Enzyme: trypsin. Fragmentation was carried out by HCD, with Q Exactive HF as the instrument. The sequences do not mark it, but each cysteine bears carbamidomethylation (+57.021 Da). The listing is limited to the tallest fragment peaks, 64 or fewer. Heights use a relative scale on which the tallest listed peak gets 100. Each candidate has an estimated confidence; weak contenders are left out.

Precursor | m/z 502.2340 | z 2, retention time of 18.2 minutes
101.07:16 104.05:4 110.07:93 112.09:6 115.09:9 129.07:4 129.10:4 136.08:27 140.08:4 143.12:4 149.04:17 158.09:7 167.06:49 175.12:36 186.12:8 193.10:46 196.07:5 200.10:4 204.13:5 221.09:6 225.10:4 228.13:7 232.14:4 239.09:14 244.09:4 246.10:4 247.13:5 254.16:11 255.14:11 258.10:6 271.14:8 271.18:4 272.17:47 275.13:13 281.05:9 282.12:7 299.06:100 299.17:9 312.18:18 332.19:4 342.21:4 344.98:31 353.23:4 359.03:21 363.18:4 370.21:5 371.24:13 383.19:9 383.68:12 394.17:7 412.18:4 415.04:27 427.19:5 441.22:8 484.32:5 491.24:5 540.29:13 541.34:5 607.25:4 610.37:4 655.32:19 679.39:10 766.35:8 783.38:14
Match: GYQDVEHR
Certainty: 99%
PTMs: none; Molecular formula: C42H62N14O15; Calculated mass: 1002.4519 Da; Mass error: +1.5 ppm; Share of listed intensity explained: 38%; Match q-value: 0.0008; Residues whose order the peaks leave open: G1-Y2
Annotated peaks: y1 +R (175.12); y2 +H (312.18); y3 +E (441.22); y4 +V (540.29); y5 +D (655.32); y6 +Q (783.38); y1-NH3 (158.09); y6-NH3 (766.35); y6-H2O²⁺ (383.19); y6-NH3²⁺ (383.68); a2 (193.10); Imm-Q (101.07); Imm-H (110.07); Imm-R-NH3 (112.09); Imm-Y (136.08)